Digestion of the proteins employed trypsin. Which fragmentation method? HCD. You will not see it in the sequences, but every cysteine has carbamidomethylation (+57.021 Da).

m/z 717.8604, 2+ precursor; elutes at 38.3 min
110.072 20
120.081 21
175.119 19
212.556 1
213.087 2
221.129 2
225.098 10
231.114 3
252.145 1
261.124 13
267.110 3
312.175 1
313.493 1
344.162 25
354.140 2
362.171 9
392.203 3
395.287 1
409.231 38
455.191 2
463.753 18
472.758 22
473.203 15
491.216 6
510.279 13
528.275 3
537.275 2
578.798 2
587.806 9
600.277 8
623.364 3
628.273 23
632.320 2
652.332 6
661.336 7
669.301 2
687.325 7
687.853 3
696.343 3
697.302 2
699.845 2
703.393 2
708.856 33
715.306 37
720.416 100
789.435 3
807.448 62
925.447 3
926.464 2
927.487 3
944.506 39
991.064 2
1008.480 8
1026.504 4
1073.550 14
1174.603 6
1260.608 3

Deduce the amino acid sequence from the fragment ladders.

The 2+ precursor at m/z 717.8604 corresponds to a neutral mass of 1433.706 Da.

From a start of water plus a proton (19.018), the y ions read from the C-terminal end:
y1 175.119: +156.101 = R
y2 312.175: +137.056 = H
y3 409.231: +97.056 = P
y4 510.279: +101.048 = T
y5 623.364: +113.085 = L/I
y6 720.416: +97.052 = P
y7 807.448: +87.032 = S
y8 944.506: +137.058 = H
y9 1073.550: +129.044 = E
y10 1174.603: +101.053 = T
Remainder from the last y ion to MH+: 260.11 = tentatively L/I + M(+15.99), or P + Y, order unknown

Series: b; read from: N-terminus; start: a proton (1.007):
b2 261.124: +260.117 = tentatively L/I + M(+15.99), or P + Y, order unknown
b3 362.171: +101.047 = T
b4 491.216: +129.045 = E
b5 628.273: +137.057 = H
b6 715.306: +87.033 = S
b8 925.447: +210.141 = tentatively L/I + P, order unknown
b? 1260.608: +335.161 = a gap of unknown composition
MH+ less water exceeds the last b ion by 156.09, corresponding to R

So far the sequence reads [gap 260.117]TEHSPLTPHR, with masses in place of the unread parts. L is written for L/I.

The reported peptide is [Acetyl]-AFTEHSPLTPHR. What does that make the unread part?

- [Acetyl]-AF: calculated 260.116, observed 260.117
Peptide mass: 1433.705 Da (calculated).

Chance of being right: 99%
Fragment matches:
175.119: y_1
312.175: y_2
409.231: y_3
510.279: y_4
623.364: y_5
720.416: y_6
807.448: y_7
944.506: y_8
472.758: y_8²⁺
1073.550: y_9
537.275: y_9²⁺
1174.603: y_10
587.806: y_10²⁺
661.336: y_11²⁺
261.124: b_2
362.171: b_3
491.216: b_4
628.273: b_5
715.306: b_6
925.447: b_8
1260.608: b_11
392.203: y_3-NH3
703.393: y_6-NH3
789.435: y_7-H2O
927.487: y_8-NH3
463.753: y_8-H2O²⁺
528.275: y_9-H2O²⁺
578.798: y_10-H2O²⁺
652.332: y_11-H2O²⁺
344.162: b_3-H2O
473.203: b_4-H2O
697.302: b_6-H2O
1008.480: b_9-H2O
600.277: a_5
708.856: prec-H2O²⁺
225.098: int HS
267.110: int EH
354.140: int EHS
455.191: int TEHS
110.072: immonium H
120.081: immonium F